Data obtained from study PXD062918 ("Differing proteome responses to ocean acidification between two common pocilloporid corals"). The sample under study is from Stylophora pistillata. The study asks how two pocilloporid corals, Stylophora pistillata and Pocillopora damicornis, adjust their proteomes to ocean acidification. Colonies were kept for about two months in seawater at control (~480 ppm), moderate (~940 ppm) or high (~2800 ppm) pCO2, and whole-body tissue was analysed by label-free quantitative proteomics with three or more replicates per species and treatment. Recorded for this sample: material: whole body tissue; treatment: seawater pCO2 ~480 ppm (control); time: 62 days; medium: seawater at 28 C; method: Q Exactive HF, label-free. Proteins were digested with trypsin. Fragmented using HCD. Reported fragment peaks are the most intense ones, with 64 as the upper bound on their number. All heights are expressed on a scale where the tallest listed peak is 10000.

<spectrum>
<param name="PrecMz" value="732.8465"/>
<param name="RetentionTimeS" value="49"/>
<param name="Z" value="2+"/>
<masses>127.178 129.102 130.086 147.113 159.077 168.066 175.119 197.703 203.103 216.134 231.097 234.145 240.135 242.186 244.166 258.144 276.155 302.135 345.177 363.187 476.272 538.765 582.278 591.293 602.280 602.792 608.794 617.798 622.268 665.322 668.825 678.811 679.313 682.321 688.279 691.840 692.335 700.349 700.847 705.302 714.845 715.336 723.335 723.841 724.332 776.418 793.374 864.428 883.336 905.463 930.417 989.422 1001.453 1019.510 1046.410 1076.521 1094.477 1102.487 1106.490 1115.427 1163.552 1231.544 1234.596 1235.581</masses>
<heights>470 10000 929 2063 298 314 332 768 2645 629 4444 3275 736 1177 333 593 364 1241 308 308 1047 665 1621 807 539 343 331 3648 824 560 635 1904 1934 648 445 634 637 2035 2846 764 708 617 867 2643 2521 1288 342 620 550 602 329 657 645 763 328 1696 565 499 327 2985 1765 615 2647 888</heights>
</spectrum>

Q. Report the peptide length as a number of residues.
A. 14 residues.

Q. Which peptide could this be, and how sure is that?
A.
#1 TEASGNEGKDLESK, 99%

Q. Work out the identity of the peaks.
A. y1-18 at 129.102 | y1-17 at 130.086 | y1 at 147.113 | internal AS at 159.077 | a2 at 203.103 | y2-18 at 216.134 | b2 at 231.097 | y2 at 234.145 | b3 at 302.135 | y3-18 at 345.177 | y3 at 363.187 | y4 at 476.272 | y10^2 at 538.765 | y11^2 at 582.278 | y5 at 591.293 | y12-18^2 at 608.794 | y12^2 at 617.798 | y13^2 at 682.321 | precursor-18^2 at 723.841 | precursor-17^2 at 724.332 | y7 at 776.418 | y8 at 905.463 | b10 at 989.422 | y9 at 1019.510 | y10 at 1076.521 | y11 at 1163.552 | b12 at 1231.544 | y12 at 1234.596